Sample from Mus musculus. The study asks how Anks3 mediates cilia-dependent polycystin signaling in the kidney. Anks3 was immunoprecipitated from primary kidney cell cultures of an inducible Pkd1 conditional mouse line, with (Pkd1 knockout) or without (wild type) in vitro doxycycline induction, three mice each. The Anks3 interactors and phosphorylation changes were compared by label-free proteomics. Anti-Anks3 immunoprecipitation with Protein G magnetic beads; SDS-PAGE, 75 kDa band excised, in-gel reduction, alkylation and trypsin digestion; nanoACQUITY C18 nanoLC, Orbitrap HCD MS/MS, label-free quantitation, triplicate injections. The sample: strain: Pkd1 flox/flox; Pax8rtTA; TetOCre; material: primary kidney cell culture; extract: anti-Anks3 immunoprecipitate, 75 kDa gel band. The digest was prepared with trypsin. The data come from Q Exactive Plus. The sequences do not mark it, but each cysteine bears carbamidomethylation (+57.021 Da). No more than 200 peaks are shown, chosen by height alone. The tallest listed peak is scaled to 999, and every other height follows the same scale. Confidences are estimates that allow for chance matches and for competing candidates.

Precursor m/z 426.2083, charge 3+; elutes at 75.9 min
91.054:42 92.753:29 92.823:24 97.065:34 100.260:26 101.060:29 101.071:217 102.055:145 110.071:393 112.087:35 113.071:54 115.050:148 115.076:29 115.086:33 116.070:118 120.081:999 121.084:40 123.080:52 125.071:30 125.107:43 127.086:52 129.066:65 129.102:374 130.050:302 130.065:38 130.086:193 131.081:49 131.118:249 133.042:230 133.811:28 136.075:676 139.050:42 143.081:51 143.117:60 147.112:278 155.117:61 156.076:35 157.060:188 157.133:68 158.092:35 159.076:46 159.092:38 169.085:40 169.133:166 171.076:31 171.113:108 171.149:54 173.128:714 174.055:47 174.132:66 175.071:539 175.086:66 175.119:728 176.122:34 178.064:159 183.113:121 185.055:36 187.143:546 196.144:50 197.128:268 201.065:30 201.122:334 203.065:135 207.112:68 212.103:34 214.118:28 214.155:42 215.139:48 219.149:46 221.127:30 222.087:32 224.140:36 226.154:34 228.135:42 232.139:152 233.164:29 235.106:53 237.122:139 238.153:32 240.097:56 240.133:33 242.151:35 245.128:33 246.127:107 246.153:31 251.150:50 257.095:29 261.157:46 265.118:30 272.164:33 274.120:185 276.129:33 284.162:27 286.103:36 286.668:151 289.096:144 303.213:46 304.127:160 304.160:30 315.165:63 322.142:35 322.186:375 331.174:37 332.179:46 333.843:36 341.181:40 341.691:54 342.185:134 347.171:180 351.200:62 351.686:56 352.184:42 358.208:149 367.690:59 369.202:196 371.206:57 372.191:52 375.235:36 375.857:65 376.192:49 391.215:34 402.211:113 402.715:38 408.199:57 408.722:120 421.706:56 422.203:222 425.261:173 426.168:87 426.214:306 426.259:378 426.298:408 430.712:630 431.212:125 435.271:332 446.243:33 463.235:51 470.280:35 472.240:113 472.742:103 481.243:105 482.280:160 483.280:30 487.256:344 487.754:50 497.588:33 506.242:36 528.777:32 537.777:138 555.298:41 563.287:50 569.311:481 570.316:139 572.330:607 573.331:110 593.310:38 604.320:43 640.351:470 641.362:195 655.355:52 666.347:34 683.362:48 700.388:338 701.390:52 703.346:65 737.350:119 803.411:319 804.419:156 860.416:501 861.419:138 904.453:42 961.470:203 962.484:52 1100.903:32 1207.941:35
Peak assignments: 101.071: immonium Q; 110.071: immonium H; 112.087: immonium R-NH3; 120.081: immonium F; 121.084: immonium F isotope; 133.042: immonium C(cam); 158.092: y1-NH3; 175.071: a2; 175.119: y1; 176.122: y1 isotope; 185.055: b2-H2O; 203.065: b2; 286.103: b3-H2O; 286.668: y4 2+; 322.186: y2; 342.185: y5-NH3 2+; 422.203: y6-NH3 2+; 430.712: y6 2+; 431.212: y6 2+ isotope; 435.271: y3; 487.256: y7 2+; 487.754: y7 2+ isotope; 528.777: y8-H2O 2+; 537.777: y8 2+; 555.298: y4-NH3; 572.330: y4; 573.331: y4 isotope; 683.362: y5-NH3; 700.388: y5; 701.390: y5 isotope; 860.416: y6; 861.419: y6 isotope
Best hit: DSTLCQHLFR (99%)
Modified residues: only the fixed ones | Chemical formula: C54H85N17O17S | Mass error: +0.1 ppm | Matched intensity: 35% | Bond coverage: 8 of 9 | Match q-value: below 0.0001 | Organism: Mus musculus | Observed mass: 1275.603 Da